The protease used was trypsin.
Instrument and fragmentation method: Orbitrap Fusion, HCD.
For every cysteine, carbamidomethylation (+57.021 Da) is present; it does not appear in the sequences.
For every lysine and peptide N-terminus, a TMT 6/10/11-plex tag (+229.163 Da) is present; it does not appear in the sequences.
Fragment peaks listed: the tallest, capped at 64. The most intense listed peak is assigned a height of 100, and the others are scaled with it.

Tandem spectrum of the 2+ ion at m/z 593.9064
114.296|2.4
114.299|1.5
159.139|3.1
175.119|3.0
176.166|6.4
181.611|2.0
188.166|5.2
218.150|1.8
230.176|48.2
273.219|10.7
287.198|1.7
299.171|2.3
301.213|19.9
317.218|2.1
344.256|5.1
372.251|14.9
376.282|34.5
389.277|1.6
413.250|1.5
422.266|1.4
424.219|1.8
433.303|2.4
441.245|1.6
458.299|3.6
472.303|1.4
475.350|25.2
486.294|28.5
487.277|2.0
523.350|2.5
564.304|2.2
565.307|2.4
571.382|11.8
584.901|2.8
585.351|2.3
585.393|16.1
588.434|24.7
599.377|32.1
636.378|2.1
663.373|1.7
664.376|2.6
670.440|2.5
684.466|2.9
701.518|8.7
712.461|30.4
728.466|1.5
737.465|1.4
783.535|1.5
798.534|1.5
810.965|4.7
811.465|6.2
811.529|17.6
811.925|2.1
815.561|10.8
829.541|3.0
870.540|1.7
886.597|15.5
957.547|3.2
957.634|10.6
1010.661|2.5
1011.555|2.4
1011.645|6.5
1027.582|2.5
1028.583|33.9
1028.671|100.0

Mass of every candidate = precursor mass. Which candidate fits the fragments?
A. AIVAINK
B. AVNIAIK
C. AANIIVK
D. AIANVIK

C - AANIIVK. Count the b and y ions that match: 3 for A, 3 for B, 11 for C and 5 for D.

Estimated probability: 0.99
Marked peaks:
273.22 a1
301.21 b1
344.26 a2
372.25 b2
376.28 y1
458.30 a3
475.35 y2
486.29 b3
571.38 a4
584.90 p-H2O²⁺
585.39 p-NH3²⁺
588.43 y3
599.38 b4
684.47 a5
701.52 y4
712.46 b5
783.54 a6
798.53 y5-NH3
811.53 b6
815.56 y5
886.60 y6